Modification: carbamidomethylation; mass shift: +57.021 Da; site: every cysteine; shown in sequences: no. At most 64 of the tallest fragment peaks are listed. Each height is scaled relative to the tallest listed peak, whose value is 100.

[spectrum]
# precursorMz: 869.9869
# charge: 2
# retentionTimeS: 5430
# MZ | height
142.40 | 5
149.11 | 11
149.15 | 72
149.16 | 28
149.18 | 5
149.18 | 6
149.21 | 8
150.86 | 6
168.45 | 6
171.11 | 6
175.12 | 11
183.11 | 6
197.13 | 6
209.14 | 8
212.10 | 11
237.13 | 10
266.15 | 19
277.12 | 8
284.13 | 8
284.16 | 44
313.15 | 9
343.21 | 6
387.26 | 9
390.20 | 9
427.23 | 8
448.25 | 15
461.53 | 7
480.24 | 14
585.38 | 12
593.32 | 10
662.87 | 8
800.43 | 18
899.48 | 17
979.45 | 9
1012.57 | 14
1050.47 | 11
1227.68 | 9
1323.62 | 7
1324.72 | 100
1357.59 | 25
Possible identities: {"VTTLPNTLVENTALPR": "90%"}
Modified residues: none | Calculated mass: 1737.9625 Da | Error: -1.9 ppm | Matched intensity: 39% | Cleavages seen: 6 of 15 | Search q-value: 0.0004 | From protein: Patatin-like phospholipase domain-containing protein 7 (PNPLA7, Q6ZV29) | Taxon: Homo sapiens | Neutral mass: 1737.959 Da | Order not shown by the fragments: V1-L4, N6-T7, E10-P15
What each peak is:
175.12  y1
183.11  b2-H2O
284.16  b3-H2O
313.15  int(PNT)
662.87  y12++
800.43  y7
899.48  y8
1012.57  y9
1227.68  y11
1324.72  y12

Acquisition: Sample organism: Homo sapiens. Experimental condition: material: retinal pigment epithelium, organelle-enriched fraction; clinical group: early AMD (Minnesota Grading System stage 2). Protease for the digest: trypsin. Instrument = Orbitrap Fusion Lumos.